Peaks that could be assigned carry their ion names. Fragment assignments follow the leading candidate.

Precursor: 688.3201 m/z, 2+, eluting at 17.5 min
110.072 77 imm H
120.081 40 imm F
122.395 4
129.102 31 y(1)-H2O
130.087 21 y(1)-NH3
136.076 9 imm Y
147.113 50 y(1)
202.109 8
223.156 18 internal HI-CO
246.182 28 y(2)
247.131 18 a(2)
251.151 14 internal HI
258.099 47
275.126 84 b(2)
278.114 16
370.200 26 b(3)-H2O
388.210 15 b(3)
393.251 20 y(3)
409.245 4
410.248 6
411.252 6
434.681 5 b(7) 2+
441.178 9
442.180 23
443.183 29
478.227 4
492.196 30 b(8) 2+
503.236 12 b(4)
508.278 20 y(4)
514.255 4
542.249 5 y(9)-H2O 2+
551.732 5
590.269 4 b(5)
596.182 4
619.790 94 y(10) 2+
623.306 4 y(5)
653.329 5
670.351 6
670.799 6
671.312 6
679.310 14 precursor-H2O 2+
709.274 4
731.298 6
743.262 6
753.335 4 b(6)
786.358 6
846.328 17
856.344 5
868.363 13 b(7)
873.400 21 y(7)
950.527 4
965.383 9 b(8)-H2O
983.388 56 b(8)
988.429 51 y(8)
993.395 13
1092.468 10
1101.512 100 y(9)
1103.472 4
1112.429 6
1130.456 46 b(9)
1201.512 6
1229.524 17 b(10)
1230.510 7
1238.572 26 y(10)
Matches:
1) HHIDSYDDFVK [99%]
Calculated mass: 1374.6204 Da
Explained intensity: 78%
Bond coverage: 10 of 10
Organism: Methanococcus maripaludis

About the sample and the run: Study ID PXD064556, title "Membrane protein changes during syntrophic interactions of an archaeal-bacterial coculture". The study's record names Nitratidesulfovibrio vulgaris str. Hildenborough and Methanococcus maripaludis S2. Conditions of this sample: treatment: monoculture; material: whole cells; medium: CCMA medium, anaerobic, 37 °C; time: stationary phase. The proteins had been digested by trypsin. The peptide ions were fragmented by HCD; the mass spectrometer was Orbitrap Exploris 480.